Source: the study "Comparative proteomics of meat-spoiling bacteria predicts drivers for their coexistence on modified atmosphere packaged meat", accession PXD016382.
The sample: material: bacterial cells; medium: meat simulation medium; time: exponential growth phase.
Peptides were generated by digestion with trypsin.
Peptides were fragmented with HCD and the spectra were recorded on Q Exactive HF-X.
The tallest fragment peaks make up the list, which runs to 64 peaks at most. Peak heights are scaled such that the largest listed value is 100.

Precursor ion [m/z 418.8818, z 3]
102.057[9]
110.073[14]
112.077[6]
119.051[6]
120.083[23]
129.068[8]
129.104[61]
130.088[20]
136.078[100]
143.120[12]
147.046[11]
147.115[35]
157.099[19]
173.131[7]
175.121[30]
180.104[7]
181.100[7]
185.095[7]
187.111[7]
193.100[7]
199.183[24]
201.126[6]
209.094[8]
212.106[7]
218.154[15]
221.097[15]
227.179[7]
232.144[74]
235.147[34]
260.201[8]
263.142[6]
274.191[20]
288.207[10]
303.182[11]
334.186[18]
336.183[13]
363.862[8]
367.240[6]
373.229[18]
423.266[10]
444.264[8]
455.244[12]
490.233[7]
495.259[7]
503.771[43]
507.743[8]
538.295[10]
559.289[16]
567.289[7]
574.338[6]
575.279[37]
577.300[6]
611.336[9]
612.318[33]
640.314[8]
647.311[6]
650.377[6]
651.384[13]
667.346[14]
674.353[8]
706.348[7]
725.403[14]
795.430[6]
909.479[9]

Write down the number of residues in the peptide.
Length: 10 residues.

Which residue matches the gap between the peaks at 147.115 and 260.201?
gap=113.086; residue=leucine or isoleucine (L/I); residue mass=113.084

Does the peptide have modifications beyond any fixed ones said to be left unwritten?
The answer is yes: oxidation on M1.

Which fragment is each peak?
mz,ion
147.115,y1
260.201,y2
423.266,y3
538.295,y4
795.430,y6
909.479,y7
455.244,y7^2+
503.771,y8^2+
336.183,y8^3+
129.104,y1-H2O
130.088,y1-NH3
495.259,y8-NH3^2+
185.095,b2-CH4SO
221.097,a2
102.057,immonium E
136.078,immonium Y

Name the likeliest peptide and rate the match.
1. M[+15.9949]TPNKEDYLK | very likely, 90%